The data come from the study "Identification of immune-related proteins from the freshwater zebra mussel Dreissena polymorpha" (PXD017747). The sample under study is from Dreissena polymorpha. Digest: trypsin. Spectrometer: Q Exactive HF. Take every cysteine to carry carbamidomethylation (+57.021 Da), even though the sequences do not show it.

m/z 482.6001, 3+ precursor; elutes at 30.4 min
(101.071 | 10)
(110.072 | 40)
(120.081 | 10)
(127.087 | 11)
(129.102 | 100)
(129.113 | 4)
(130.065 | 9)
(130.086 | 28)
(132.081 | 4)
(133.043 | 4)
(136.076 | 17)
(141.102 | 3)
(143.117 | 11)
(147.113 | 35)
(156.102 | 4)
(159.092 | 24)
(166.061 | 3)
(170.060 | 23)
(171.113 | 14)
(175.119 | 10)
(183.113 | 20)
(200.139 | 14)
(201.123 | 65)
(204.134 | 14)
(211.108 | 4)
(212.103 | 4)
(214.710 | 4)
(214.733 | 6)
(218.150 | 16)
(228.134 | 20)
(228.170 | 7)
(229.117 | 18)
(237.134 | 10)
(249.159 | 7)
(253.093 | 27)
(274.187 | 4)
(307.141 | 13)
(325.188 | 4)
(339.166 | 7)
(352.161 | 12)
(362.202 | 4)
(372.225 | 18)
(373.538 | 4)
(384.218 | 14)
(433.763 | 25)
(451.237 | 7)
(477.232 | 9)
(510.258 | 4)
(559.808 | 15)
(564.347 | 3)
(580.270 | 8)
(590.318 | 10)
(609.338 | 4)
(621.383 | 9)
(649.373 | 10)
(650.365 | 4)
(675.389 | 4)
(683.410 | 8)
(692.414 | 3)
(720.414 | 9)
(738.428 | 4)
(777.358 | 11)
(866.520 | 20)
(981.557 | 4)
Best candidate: DIVHDPGRGAPLAK 99%
Chemical formula: C63H104N20O19 | Mass error: -0.1 ppm | Taxon: Dreissena polymorpha | Neutral mass: 1444.778 Da | Stretches of unproven order: D1-I2, G7-L12
Fragment ions: y1 (147.11), y2 (218.15), y9 (866.52), y9 2+ (433.76), y10 (981.56), y11 2+ (559.81), y11 3+ (373.54), y12 2+ (609.34), b2 (229.12), b5 (580.27), b6 2+ (339.17), y1-H2O (129.10), y1-NH3 (130.09), y2-H2O (200.14), b2-H2O (211.11), a2 (201.12), int. VHD (352.16), H immonium (110.07), R immonium (129.11)